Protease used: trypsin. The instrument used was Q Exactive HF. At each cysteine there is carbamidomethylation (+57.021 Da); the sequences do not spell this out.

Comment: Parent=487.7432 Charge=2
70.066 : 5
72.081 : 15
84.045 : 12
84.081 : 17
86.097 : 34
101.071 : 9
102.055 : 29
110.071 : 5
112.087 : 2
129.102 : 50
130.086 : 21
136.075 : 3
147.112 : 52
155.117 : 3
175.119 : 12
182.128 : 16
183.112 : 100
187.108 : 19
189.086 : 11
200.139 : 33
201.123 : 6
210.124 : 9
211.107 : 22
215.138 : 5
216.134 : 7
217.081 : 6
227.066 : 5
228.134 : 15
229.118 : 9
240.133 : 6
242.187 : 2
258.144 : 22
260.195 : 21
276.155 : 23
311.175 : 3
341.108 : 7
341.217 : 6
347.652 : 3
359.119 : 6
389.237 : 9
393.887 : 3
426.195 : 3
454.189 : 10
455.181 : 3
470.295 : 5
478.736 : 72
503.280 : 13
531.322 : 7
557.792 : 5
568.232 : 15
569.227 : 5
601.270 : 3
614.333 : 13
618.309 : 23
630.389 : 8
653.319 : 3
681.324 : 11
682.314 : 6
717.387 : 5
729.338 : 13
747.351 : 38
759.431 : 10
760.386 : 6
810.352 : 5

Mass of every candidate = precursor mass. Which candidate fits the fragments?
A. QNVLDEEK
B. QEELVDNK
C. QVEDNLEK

Choose C, QVEDNLEK. Totals of matched b and y ions: 2 for A, 2 for B and 7 for C.

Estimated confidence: very high, 99%
Marked peaks: 72.08 is imm. V, 84.05 is imm. E-H2O, 84.08 is imm. K-NH3, 86.10 is imm. L/I, 101.07 is a1, 102.06 is imm. E, 129.10 is y1-H2O, 130.09 is y1-NH3, 147.11 is y1, 200.14 is a2, 201.12 is internal VE-CO, 210.12 is b2-H2O, 211.11 is b2-NH3, 228.13 is b2, 229.12 is internal VE, 258.14 is y2-H2O, 276.16 is y2, 341.11 is internal EDN-H2O, 359.12 is internal EDN, 389.24 is y3, 454.19 is b4-H2O, 455.18 is b4-NH3, 478.74 is p-H2O²⁺, 503.28 is y4, 568.23 is b5-H2O, 618.31 is y5, 681.32 is b6-H2O, 729.34 is y6-H2O, 747.35 is y6